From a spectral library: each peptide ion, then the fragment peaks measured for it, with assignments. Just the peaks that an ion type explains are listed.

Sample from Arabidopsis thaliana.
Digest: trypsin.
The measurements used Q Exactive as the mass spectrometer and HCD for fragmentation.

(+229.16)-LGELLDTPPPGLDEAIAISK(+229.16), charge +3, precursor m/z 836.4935
230.1735 51 cleaved tag
349.1902 21 internal PPPG
376.2809 67 y1
463.3144 97 y2
480.2476 13 internal PPGLD
529.3235 20 b3
576.3946 64 y3
577.3047 21 internal PPPGLD
642.4133 42 b4
647.4360 96 y4
755.4962 27 b5
760.5189 18 y5
831.5715 22 y6
870.5288 80 b6
943.5604 18 y7-NH3
953.5740 33 b7-H2O
971.5706 100 b7
P(correct): 99%